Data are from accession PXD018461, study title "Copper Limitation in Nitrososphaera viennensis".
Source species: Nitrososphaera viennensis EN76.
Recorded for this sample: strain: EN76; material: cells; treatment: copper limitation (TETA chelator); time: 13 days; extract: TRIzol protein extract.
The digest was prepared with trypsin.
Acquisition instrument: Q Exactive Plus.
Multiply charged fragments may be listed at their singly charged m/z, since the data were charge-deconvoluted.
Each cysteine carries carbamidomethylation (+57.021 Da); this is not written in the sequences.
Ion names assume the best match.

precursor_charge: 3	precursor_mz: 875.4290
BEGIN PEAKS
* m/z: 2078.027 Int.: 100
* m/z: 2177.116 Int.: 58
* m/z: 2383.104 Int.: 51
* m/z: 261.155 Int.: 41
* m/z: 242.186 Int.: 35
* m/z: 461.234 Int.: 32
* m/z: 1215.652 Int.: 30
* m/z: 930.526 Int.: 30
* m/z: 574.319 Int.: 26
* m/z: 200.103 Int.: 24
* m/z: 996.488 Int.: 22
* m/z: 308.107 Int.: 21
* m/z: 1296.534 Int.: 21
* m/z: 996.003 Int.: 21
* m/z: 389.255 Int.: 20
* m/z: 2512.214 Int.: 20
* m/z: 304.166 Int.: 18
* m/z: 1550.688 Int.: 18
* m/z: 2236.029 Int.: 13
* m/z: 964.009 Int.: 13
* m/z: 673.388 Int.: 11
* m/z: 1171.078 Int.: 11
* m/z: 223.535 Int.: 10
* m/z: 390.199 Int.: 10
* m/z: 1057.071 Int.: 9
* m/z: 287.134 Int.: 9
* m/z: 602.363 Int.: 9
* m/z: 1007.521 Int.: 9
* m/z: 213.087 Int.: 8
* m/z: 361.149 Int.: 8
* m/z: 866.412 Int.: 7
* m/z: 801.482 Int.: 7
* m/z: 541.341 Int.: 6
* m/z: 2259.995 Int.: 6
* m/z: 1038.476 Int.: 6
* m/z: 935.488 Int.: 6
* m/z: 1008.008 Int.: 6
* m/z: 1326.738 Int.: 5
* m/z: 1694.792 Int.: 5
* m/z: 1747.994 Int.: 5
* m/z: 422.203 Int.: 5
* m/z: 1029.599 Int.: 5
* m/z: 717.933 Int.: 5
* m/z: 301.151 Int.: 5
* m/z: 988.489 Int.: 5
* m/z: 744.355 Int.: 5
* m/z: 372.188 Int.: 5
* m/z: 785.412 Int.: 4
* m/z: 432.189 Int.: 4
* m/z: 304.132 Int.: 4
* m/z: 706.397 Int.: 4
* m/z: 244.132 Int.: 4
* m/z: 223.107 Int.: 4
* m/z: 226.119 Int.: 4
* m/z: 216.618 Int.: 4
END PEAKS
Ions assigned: 261.16 y2, 390.20 y3, 461.23 y4, 574.32 y5, 673.39 y6, 801.48 y7, 930.53 y8, 1029.60 y9, 1215.65 y11, 2236.03 y20, 2383.10 y21, 242.19 b2, 389.26 b3, 866.41 b7, 1296.53 b11, 244.13 y2-NH3, 372.19 y3-H2O, 785.41 y14-NH3^2, 308.11 internal-FC
Candidates: {"IKFCTTDGDEEIDAVEKVLAENK": "very high"}
Mods: only the fixed ones | Molecular formula: C112H182N28O42S | Calculated mass: 2623.2687 Da | Explained intensity: 45% | Bond coverage: 13 of 22 | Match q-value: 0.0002 | Protein match: Acetylornithine aminotransferase (argD2, A0A060HFM6) | Protein positions: 181-203 | Organism: Nitrososphaera viennensis | Observed mass: 2623.265 Da | Residues the ladder does not order: I1-K2, C4-D7, G8-E11, D13-A14, N22-K23